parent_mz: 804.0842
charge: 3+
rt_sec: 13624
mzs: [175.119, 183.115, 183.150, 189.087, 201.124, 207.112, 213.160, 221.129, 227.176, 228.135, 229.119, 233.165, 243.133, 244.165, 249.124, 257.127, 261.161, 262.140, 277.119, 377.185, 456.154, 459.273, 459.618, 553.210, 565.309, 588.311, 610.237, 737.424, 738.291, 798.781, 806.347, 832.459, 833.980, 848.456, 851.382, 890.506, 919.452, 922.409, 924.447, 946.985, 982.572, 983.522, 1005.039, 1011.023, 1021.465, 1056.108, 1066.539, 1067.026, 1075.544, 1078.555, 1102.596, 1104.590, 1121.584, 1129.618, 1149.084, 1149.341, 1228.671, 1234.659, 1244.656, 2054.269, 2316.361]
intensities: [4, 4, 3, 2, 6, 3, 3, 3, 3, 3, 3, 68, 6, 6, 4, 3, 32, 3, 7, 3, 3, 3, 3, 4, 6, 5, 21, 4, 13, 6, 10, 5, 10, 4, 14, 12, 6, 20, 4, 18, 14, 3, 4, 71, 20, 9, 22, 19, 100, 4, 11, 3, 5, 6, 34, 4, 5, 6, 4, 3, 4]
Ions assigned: 201.124 internal DI-CO; 227.176 internal IL; 229.119 internal DI; 233.165 a2; 249.124 internal FE-CO; 261.161 b2; 262.140 y2; 277.119 internal FE; 553.210 y4; 565.309 b10 2+; 610.237 y5; 738.291 y6; 832.459 y14 2+; 851.382 y7; 922.409 y8; 946.985 y16 2+; 1011.023 y18 2+; 1021.465 y9; 1066.539 b19-NH3 2+; 1067.026 y19-NH3 2+; 1075.544 y19 2+; 1129.618 b10; 1149.084 y20 2+
Top hit: IFEGANDILRLFVALQGC(cam)MDK
Estimated probability: 0.99
Mods: carbamidomethylation on C18; Chemical formula: C107H172N28O31S2; Explained intensity: 73%; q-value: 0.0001; From protein: Very long-chain specific acyl-CoA dehydrogenase, mitochondrial (Acadvl, P50544); Residues: 461-481; Precursor neutral mass: 2409.231 Da; Residues whose order the peaks leave open: G4-A5, N6-D7, I8-R10, L11-F12, C18-M19, D20-K21

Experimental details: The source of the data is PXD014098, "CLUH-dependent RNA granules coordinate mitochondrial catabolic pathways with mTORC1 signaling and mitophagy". Sample source (organism): Mus musculus. Digested with trypsin. The peptide ions were fragmented by HCD; the mass spectrometer was Q Exactive.